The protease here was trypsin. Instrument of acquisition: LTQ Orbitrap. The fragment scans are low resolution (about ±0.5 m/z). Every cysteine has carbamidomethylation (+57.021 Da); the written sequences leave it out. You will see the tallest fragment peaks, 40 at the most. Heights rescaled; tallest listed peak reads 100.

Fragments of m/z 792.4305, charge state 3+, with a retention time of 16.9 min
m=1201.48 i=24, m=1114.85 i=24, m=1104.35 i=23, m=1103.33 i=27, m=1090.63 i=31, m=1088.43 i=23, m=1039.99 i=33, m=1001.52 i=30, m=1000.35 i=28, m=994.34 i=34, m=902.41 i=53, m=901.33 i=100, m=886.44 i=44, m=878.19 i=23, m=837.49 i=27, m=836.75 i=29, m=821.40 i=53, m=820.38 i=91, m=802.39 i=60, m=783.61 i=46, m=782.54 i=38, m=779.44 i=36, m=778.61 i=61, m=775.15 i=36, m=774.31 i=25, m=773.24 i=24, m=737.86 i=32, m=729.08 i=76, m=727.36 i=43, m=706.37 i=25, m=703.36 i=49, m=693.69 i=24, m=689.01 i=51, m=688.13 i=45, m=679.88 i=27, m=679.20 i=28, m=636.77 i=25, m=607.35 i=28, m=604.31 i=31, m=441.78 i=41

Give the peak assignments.
- 604.31: y5
- 636.77: y12(2+)
- 679.20: b13-18(2+)
- 688.13: b13(2+)
- 703.36: y6
- 706.37: b6
- 737.86: b14(2+)
- 778.61: y15(2+)
- 802.39: y7
- 820.38: b7
- 821.40: b7 iso1
- 836.75: b16(2+)
- 886.44: b17(2+)
- 994.34: b19(2+)
- 1103.33: b10
- 1104.35: b10 iso1
- 1114.85: b21(2+)

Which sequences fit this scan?
RVGMVYNPGEANSVVVVTDLKK, near certain